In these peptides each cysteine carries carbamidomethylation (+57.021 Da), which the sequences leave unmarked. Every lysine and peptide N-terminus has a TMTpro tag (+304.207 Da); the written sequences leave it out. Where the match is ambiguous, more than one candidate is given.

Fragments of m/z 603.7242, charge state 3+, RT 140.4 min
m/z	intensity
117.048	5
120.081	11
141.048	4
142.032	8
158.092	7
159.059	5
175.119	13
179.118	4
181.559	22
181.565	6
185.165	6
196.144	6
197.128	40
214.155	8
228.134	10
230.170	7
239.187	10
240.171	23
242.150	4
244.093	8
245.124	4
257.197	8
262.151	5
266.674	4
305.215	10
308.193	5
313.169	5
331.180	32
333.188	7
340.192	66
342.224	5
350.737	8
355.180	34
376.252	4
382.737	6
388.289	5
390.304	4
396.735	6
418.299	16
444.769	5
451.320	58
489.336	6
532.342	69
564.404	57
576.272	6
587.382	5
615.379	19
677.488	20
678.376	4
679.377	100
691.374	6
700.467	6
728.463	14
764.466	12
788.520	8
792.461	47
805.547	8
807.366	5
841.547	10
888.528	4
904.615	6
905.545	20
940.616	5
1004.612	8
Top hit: LNM(ox)ILVQILK
Confidence: near certain
Modifications: oxidation on M3
Elemental formula: C71[13C]14H151N15[15N]4O20S
Calculated monoisotopic mass: 1808.1455 Da
Bond coverage: 9 of 9
Protein match: Exportin-1 (XPO1, O14980)
Taxon: Homo sapiens
Observed mass: 1808.151 Da
Residues whose order the peaks leave open: none
Peak identities:
ion	m/z
b(3)+	679.377
b(2)+	532.342
y(1)+	451.320
y(2)+	564.404
b(4)+	792.461
y(3)+	677.488
b(5)+	905.545
b(3)-CH4SO+	615.379
b(1)+	418.299
b(4)-CH4SO+	728.463
a(4)+	764.466
tag ion	305.215
internal-VQ	228.134
b(5)-CH4SO+	841.547
y(4)-NH3+	788.520
b(6)+	1004.612
y(4)+	805.547
internal-QI-CO	214.155
y(5)+	904.615
b(6)-CH4SO+	940.616
internal-QI	242.150
a(1)+	390.304

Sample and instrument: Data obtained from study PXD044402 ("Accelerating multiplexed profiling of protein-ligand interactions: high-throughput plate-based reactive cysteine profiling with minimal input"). The sample comes from Homo sapiens. The study develops a plate-based, low-input, 18-plex TMT reactive cysteine profiling platform and uses it to screen electrophile libraries and covalent drugs for cysteine engagement in native human cell proteomes. Compound-treated lysates are labelled with a desthiobiotin iodoacetamide probe, multiplexed with TMT, enriched on streptavidin and analysed by LC-MS/MS. Conditions of this sample: strain: HEK293T; material: cell lysate; extract: DBIA-labelled cysteine peptides, streptavidin enrichment. The protein sample was treated with trypsin for digestion. Instrument: Orbitrap Eclipse (fragmentation by HCD).